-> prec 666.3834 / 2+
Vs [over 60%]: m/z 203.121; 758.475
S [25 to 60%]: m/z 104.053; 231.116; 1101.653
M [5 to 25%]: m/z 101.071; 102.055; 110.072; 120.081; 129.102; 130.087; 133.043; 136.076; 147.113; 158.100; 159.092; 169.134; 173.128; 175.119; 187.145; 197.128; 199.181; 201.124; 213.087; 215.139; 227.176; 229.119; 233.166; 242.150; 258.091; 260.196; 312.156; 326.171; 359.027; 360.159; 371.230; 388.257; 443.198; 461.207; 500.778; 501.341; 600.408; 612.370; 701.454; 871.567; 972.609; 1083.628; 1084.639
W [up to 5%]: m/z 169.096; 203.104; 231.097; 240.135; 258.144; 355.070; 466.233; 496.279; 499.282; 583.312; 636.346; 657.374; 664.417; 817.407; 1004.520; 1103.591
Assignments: 147.113 -> y1 +K | 260.196 -> y2 +L | 388.257 -> y3 +Q | 501.341 -> y4 +L | 600.408 -> y5 +V | 701.454 -> y6 +T | 758.475 -> y7 +G | 871.567 -> y8 +L | 972.609 -> y9 +T | 1101.653 -> y10 +E | 231.116 -> b2 +MV | 360.159 -> b3 +E | 461.207 -> b4 +T | 129.102 -> y1-H2O | 130.087 -> y1-NH3 | 371.230 -> y3-NH3 | 443.198 -> b4-H2O | 203.121 -> a2 | 657.374 -> precursor-H2O++ | 173.128 -> int(TV-CO) | 187.145 -> int(TL-CO) | 197.128 -> int(TL-H2O) | 201.124 -> int(TV) | 203.104 -> int(ET-CO) | 213.087 -> int(ET-H2O) | 215.139 -> int(TL) | 229.119 -> int(VE) | 231.097 -> int(ET) | 240.135 -> int(GTV-H2O) | 242.150 -> int(LQ) | 258.144 -> int(GTV) | 101.071 -> imm. Q | 102.055 -> imm. E | 104.053 -> imm. M
Sequence: MVETLGTVLQLK
Posterior probability: 0.99
Alternatives: n/a
Modified residues: none; Error: -0.6 ppm; Explained intensity: 70%; From protein: Tyrosine-protein phosphatase non-receptor type 11 (PTPN11, Q06124); Protein positions: 202-213; Residues whose order the peaks leave open: M1-V2

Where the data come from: Source organism: Homo sapiens. Experimental condition: run type: fraction series; strain: Hep3B; material: cells; health: hepatocellular carcinoma; method: Q Exactive, data-dependent LC-MS/MS; fraction: fraction 17. Frag. method: HCD.